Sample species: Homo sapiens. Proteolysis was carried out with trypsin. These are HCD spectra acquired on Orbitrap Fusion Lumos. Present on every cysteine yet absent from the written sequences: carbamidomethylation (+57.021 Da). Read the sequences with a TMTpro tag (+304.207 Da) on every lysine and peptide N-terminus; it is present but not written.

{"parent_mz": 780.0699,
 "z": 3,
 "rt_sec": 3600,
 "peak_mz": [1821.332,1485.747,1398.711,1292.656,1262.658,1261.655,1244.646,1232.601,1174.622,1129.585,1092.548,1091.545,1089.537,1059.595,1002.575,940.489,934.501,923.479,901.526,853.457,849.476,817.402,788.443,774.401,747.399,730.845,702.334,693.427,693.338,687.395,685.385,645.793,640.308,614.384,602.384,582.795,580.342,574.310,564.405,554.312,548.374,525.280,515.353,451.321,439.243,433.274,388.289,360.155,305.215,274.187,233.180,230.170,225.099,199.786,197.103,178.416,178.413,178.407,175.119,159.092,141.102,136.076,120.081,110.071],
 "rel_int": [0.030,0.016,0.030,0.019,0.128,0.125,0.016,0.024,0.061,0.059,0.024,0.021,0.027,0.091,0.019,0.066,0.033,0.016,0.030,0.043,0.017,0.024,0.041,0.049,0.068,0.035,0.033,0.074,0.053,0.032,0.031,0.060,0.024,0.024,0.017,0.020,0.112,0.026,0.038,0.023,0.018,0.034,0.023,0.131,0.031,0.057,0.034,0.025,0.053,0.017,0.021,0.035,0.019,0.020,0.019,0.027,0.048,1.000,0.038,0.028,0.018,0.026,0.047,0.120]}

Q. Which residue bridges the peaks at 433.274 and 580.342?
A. They sit 147.068 apart, and that matches phenylalanine (F) (residue mass 147.068).

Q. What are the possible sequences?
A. QFICSHSDGTLTIWNVR [99%]

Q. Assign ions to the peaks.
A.
- y1, 175.119
- y2, 274.187
- y4, 574.310
- y5, 687.395
- y6, 788.443
- y7, 901.526
- y8, 1002.575
- y9, 1059.595
- y10, 1174.622
- y11, 1261.655
- y12, 1398.711
- y13, 1485.747
- b1, 433.274
- b2, 580.342
- b3, 693.427
- b4, 853.457
- b5, 940.489
- b7 2+, 582.795
- b8 2+, 640.308
- b12-H2O 2+, 817.402
- prec-NH3 3+, 774.401
- imm. H, 110.071
- imm. F, 120.081
- imm. W, 159.092
- cleaved tag, 305.215
- y11 13C, 1262.658

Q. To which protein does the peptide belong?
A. Syntaxin-binding protein 5 (STXBP5, Q5T5C0), residues 251 to 267.

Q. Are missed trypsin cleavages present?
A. Missed sites: 0.

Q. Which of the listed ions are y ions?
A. y1, y2, y4, y5, y6, y7, y8, y9, y10, y11, y12 and y13.

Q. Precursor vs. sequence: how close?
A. Error in ppm: +0.8 (calculated m/z 780.0693).